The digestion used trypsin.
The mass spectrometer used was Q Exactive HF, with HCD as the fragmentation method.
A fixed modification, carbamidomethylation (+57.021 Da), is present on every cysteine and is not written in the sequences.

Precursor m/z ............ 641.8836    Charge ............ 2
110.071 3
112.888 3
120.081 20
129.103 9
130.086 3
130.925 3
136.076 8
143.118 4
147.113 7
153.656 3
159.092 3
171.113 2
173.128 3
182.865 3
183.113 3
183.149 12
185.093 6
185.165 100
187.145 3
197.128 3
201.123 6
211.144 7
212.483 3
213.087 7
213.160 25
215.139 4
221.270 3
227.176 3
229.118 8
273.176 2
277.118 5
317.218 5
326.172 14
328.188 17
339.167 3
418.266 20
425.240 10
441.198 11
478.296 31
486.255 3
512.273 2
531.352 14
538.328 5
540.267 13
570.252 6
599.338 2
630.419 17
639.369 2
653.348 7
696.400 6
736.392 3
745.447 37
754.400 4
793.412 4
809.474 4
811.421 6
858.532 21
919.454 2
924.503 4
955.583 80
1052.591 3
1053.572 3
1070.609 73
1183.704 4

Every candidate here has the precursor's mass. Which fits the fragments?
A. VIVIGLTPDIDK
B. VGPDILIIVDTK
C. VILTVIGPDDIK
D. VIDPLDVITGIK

VIDPLDVITGIK, option D. Series b and y, matched ions: 4 for A, 2 for B, 4 for C and 16 for D.

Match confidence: 99%
Peaks accounted for:
185.165,a2
955.583,y9
1070.609,y10
745.447,y7
478.296,y9(2+)
213.160,b2
858.532,y8
418.266,y4
328.188,b3
630.419,y6
326.172,internal-IDP
531.352,y5
183.149,internal-PL-CO
441.198,internal-DPLD
425.240,b4
129.103,y1-H2O
229.118,internal-ID
147.113,y1
653.348,b6
211.144,internal-PL
213.087,internal-DP
201.123,internal-ID-CO
185.093,internal-DP-CO
317.218,y3
538.328,b5
143.118,internal-GI-CO
1183.704,y11
215.139,internal-IT
197.128,internal-IT-H2O
130.086,y1-NH3
1052.591,y10-H2O
187.145,internal-IT-CO
639.369,internal-PLDVIT
171.113,internal-GI